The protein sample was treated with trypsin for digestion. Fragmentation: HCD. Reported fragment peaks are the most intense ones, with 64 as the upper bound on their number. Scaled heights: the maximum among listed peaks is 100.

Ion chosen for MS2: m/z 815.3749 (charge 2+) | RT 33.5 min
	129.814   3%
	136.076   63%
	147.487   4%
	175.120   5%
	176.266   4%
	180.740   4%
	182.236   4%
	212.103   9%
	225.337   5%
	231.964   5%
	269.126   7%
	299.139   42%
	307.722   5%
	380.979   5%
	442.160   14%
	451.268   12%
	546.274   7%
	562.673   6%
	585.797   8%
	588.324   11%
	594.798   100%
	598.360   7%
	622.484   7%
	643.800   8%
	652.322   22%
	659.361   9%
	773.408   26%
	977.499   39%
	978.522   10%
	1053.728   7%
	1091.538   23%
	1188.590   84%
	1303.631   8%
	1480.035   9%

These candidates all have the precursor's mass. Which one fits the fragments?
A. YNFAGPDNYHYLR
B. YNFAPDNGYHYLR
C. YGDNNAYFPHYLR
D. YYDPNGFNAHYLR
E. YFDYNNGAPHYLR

Answer: D
Ion types: b and y; matched: 3 for A, 3 for B, 3 for C, 13 for D and 3 for E.

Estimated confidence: 0.99
Matched peaks:
| m/z | ion |
|---|---|
| 136.076 | imm Y |
| 175.120 | y1 |
| 212.103 | int. PN |
| 269.126 | int. PNG |
| 299.139 | a2 |
| 442.160 | b3 |
| 451.268 | y3 |
| 546.274 | y9++ |
| 588.324 | y4 |
| 594.798 | y10++ |
| 643.800 | y11-NH3++ |
| 652.322 | y11++ |
| 659.361 | y5 |
| 773.408 | y6 |
| 977.499 | y8 |
| 1091.538 | y9 |
| 1188.590 | y10 |
| 1303.631 | y11 |